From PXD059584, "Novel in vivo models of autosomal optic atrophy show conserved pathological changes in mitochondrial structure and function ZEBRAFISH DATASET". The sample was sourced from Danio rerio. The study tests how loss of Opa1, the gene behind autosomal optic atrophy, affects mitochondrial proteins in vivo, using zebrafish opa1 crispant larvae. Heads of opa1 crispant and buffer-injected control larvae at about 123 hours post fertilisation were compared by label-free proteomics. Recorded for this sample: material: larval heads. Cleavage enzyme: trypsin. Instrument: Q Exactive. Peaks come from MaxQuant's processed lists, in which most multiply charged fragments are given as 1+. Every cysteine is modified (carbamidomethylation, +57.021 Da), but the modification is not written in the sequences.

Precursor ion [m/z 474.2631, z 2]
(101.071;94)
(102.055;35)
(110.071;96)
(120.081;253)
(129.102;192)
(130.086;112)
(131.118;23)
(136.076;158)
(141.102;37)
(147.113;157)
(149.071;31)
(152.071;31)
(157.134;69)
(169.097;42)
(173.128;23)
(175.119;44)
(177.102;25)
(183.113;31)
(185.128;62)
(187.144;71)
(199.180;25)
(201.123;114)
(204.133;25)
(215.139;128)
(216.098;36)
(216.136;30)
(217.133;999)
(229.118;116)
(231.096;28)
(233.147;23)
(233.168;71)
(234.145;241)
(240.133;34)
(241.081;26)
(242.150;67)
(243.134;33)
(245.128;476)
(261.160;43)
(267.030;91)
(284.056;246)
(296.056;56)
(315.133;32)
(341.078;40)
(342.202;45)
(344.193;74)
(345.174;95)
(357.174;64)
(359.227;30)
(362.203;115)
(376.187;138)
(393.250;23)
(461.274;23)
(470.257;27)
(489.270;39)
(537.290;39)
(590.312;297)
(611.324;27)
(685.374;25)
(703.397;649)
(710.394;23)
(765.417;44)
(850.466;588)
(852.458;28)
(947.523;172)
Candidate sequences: {"PFIDLQSK": "very strong"}
Mods: none | Formula: C44H70N10O13 | Mass error: -0.8 ppm | Intensity explained: 73% | Cleavages seen: 6 of 7 | Observed mass: 946.512 Da | Residues whose order the peaks leave open: D4-L5
Fragment assignments: y1 +K at 147.113, y2 +S at 234.145, y3 +Q at 362.203, y5 +DL at 590.312, y6 +I at 703.397, y7 +F at 850.466, b2 +PF at 245.128, y1-18 at 129.102, y1-17 at 130.086, y2-18 at 216.136, y3-18 at 344.193, y3-17 at 345.174, a2 at 217.133, prec at 947.523, internal ID-28 at 201.123, internal QS at 216.098, internal ID at 229.118, internal LQ at 242.150, internal FI at 261.160, internal IDL at 342.202, internal DLQ at 357.174, internal FID at 376.187, internal FIDL at 489.270, Imm-Q at 101.071, Imm-F at 120.081